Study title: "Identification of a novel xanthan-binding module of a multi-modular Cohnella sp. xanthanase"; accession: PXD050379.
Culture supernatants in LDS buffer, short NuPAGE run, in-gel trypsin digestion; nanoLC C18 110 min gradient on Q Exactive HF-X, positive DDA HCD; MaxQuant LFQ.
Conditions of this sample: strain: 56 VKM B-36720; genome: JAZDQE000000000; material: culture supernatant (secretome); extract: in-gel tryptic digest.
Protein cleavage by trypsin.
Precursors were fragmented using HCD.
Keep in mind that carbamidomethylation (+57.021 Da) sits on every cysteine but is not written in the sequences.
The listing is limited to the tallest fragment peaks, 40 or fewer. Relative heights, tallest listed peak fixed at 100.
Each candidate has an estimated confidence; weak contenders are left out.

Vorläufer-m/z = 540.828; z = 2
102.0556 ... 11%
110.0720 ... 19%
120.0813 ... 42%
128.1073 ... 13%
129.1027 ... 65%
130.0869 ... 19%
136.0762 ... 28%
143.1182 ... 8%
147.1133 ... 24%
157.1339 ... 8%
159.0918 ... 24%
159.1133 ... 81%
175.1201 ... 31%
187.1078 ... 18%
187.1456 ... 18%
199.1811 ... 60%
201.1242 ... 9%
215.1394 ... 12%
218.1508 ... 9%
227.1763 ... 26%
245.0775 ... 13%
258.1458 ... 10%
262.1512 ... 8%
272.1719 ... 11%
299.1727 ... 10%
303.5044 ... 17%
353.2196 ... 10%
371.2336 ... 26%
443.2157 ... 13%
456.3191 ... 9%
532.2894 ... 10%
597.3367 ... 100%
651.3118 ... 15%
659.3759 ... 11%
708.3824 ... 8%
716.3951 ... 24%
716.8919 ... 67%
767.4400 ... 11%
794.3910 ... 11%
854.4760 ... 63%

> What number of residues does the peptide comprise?
Peptide length = 10 residues.

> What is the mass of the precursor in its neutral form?
1079.641 Da, from (m/z − 1.00728) × 2.

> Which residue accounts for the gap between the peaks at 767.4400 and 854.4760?
The residue mass of serine (S) is 87.0320, which matches the gap of 87.0360.

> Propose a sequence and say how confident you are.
{"LLSGIPEPVR": "high, 99%"}

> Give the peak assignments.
[(102.0556, "E immonium"), (175.1201, "y1"), (199.1811, "a2"), (227.1763, "b2"), (258.1458, "internal LSG"), (299.1727, "y5++"), (353.2196, "b4-H2O"), (371.2336, "b4"), (597.3367, "y5"), (767.4400, "y7"), (854.4760, "y8")]

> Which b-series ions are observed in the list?
b2 and b4.